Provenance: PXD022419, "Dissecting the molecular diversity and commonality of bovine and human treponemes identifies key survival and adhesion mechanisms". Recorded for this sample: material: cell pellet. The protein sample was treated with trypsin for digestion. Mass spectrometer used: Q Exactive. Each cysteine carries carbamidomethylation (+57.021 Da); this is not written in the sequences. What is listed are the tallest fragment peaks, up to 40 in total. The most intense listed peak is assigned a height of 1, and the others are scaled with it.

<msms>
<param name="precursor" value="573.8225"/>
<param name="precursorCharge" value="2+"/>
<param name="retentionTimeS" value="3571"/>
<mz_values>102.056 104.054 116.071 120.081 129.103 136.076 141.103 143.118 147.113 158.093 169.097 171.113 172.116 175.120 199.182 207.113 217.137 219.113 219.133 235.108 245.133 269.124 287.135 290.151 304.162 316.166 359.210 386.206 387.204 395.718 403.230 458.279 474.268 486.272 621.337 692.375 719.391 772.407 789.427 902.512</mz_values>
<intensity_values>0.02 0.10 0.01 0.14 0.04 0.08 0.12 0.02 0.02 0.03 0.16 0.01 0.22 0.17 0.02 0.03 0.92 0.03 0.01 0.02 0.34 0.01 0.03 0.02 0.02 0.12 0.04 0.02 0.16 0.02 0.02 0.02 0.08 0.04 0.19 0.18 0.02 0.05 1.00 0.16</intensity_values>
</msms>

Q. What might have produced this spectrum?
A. MIIPAFAVER
Estimated confidence: 99%

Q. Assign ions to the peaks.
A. y_7 (789.427); a_2 (217.137); b_2 (245.133); y_5 (621.337); y_6 (692.375); y_1 (175.120); y_8 (902.512); internal PA (169.097); internal PAFA (387.204); imm F (120.081); internal PA-CO (141.103); internal PAF (316.166); imm M (104.054); y_4 (474.268); y_7-NH3 (772.407); internal PAFAV (486.272); y_2-NH3 (287.135); y_1-NH3 (158.093); internal AF (219.113); y_2 (304.162); imm E (102.056); internal AFA (290.151); internal AV-CO (143.118); y_3 (403.230); y_3-NH3 (386.206); internal AV (171.113)

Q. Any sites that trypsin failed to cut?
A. None were missed.